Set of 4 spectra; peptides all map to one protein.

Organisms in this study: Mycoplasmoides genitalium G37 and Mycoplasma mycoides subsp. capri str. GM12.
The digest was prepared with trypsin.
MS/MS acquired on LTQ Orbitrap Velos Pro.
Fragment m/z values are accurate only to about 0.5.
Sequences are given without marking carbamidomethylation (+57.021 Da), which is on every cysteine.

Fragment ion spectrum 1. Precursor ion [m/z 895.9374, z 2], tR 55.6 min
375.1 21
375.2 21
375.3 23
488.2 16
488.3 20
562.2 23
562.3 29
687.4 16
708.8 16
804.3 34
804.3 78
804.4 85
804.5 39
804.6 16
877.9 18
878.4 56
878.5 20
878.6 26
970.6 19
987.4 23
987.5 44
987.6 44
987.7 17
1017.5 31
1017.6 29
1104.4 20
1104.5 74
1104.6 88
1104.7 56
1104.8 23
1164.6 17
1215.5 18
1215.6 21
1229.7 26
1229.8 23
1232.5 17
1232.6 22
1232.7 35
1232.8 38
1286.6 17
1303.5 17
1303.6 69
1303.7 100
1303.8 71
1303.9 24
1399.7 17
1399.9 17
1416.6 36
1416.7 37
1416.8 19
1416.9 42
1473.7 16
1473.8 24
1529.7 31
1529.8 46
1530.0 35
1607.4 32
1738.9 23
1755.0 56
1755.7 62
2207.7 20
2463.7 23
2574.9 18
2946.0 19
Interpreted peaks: 1303.7 is y12 | 1104.6 is y10 | 804.4 is y7 | 1529.8 is y14 | 987.5 is b9 | 1416.9 is y13 | 1232.8 is y11 | 1017.5 is y9 | 562.3 is y5 | 1229.7 is b11 | 1473.8 is b13 | 375.3 is b3 | 1215.6 is y11-NH3 | 488.3 is b4 | 970.6 is b9-NH3 | 1286.6 is y12-NH3 | 1399.7 is y13-NH3 | 687.4 is b6 | 708.8 is y13++
Proposed peptide: NFIIAQSNVNQDENGK
ID confidence: firm, 99%

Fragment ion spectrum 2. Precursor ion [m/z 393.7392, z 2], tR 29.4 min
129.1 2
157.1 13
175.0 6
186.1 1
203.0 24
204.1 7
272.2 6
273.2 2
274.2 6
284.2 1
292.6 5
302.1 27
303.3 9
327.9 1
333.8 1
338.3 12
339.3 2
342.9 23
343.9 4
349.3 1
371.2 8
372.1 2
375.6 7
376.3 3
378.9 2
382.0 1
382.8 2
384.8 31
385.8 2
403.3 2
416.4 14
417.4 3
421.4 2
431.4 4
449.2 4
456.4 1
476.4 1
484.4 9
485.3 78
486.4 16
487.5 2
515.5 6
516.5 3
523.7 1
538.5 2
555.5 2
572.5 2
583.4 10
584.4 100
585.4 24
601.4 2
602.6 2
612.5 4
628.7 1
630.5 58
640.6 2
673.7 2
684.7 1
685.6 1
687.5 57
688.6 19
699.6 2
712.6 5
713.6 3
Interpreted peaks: 630.5 is y6 | 687.5 is y7 | 384.8 is precursor-H2O++ | 688.6 is y7 M+1 | 416.4 is y4 | 157.1 is b2 | 583.4 is b6 | 484.4 is b5 | 303.3 is y3 | 371.2 is b4 | 515.5 is y5 | 272.2 is b3 | 417.4 is y4 M+1 | 372.1 is b4 M+1
Proposed peptide: VGDVLVGK
ID confidence: firm, 99%

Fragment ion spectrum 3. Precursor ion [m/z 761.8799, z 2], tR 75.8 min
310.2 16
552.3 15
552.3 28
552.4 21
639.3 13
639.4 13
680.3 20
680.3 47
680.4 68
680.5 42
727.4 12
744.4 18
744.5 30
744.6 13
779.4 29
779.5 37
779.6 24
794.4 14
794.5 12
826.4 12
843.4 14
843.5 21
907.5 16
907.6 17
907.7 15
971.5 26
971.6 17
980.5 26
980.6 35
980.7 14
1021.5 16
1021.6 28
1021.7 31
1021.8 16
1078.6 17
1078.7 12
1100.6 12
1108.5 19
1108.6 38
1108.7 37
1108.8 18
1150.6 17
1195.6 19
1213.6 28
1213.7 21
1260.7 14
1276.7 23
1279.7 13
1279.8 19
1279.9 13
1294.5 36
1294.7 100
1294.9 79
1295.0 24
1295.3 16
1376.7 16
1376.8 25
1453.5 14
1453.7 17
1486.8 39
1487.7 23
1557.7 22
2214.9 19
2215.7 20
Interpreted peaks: 1294.7 is y10 | 680.4 is y5 | 1108.6 is y9 | 779.5 is y6 | 1021.7 is y8 | 744.5 is b6 | 552.3 is y4 | 1213.6 is b10 | 971.5 is b8 | 1376.8 is b11 | 1276.7 is y10-H2O | 843.5 is b7 | 1195.6 is b10-H2O | 907.6 is y7 | 310.2 is y2 | 727.4 is b6-NH3 | 1100.6 is b9 | 826.4 is b7-NH3
Proposed peptide: IDWSNQVQEIYK
ID confidence: firm, 99%

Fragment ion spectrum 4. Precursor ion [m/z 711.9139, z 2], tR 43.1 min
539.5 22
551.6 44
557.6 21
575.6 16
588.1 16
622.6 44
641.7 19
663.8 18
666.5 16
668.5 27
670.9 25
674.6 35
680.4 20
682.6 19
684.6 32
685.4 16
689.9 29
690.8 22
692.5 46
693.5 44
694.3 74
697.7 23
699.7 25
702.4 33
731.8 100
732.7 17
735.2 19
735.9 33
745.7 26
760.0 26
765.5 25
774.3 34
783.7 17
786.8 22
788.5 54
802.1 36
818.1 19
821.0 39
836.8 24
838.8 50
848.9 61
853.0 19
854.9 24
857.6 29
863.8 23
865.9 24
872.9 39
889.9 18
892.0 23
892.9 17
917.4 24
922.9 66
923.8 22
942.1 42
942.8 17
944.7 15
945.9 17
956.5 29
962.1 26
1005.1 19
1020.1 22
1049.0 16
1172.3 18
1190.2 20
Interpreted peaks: 848.9 is y8 | 551.6 is y5 | 622.6 is y6 | 872.9 is b9 | 735.9 is y7 | 962.1 is y9 | 1020.1 is b10 | 557.6 is b6-H2O | 1190.2 is b12 | 783.7 is b8-H2O | 575.6 is b6 | 1049.0 is y10
Proposed peptide: TTATSLLLAFGISK
ID confidence: firm, 99%

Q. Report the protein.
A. DNA-directed RNA polymerase subunit beta (rpoB, Q6MRX6, Mycoplasma mycoides).

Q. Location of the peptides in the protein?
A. TTATSLLLAFGISK (271-284), IDWSNQVQEIYK (312-323), NFIIAQSNVNQDENGK (651-666), VGDVLVGK (909-916).

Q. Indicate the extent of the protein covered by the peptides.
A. 50 of 1291 residues, which is 4%.